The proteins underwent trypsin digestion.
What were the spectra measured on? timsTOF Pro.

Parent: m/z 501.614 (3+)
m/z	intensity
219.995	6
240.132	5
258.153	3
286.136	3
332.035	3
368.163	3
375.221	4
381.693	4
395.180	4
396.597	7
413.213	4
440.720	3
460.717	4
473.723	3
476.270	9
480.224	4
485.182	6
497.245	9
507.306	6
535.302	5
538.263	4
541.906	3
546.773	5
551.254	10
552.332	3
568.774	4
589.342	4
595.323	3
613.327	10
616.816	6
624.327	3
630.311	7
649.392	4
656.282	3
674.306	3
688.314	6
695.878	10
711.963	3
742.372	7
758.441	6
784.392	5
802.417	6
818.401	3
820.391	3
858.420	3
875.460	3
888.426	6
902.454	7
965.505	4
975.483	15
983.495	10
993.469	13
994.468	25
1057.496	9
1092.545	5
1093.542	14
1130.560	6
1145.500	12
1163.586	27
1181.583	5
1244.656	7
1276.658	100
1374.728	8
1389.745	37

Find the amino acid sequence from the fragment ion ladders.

With m/z 501.614 and charge 3+, the precursor has a neutral mass of 1501.820 Da.

The y series goes from the C-terminus, and its starting value is water plus a proton (19.018):
y? 375.221: +356.203 = an unread stretch
y? 476.270: +101.049 = T
y? 613.327: +137.057 = H
y? 742.372: +129.045 = E
y? 993.469: +251.097 = possibly H + N (order not shown)
y? 1092.545: +99.076 = V
y? 1163.586: +71.041 = A
y? 1276.658: +113.072 = L/I
y? 1389.745: +113.087 = L/I
What is left from the last y ion to MH+: 113.08 = L/I

So far the sequence reads LLLAV<gap 251.097>EHT<gap 356.203>, with masses in place of the unread parts. Leu and Ile weigh the same, so both are written L.

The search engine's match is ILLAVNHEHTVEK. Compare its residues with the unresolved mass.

251.097 Da is NH, whose residues add up to 251.102.
356.203 Da is VEK, whose residues add up to 356.206.
Total: 1501.825 Da calculated, 1501.820 Da from the precursor.

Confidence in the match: 99%
Matched peaks:
375.22	y3
476.27	y4
613.33	y5
742.37	y6
993.47	y8
497.25	y8++
1092.55	y9
546.77	y9++
1163.59	y10
1276.66	y11
1389.75	y12
595.32	y5-H2O
538.26	y9-NH3++
630.31	y11-NH3++